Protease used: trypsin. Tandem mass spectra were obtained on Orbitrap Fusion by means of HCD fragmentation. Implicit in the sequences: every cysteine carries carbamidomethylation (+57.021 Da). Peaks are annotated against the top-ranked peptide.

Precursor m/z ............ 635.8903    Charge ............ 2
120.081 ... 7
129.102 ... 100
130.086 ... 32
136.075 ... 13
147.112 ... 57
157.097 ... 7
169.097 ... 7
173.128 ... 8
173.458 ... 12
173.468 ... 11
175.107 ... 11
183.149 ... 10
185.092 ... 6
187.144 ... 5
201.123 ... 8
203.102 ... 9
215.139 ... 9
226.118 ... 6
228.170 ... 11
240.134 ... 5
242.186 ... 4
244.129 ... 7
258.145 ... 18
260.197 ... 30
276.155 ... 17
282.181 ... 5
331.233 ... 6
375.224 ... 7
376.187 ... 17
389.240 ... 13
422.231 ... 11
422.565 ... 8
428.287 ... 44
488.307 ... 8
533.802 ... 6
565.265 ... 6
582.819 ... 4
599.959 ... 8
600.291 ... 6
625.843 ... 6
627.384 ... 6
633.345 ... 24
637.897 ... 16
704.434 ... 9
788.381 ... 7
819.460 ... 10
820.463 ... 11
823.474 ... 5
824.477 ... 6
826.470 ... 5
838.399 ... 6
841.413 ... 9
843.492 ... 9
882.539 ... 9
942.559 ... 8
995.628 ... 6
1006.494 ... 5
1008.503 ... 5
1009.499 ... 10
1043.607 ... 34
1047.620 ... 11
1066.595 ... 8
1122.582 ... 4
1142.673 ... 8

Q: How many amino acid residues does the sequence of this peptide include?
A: It contains 11 residues.

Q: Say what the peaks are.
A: 147.112 -> y1 +K, 276.155 -> y2 +E, 389.240 -> y3 +I, 488.307 -> y4 +V, 843.492 -> y7 +QNL, 942.559 -> y8 +V, 1043.607 -> y9 +T, 1142.673 -> y10 +V, 228.170 -> b2 +KV, 428.287 -> b4 +TV, 882.539 -> b8, 995.628 -> b9 +I, 129.102 -> y1-H2O, 130.086 -> y1-NH3, 258.145 -> y2-H2O, 826.470 -> y7-NH3

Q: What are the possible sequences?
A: KVTVQNLVIEK
P(correct): 0.99
Alternatives: -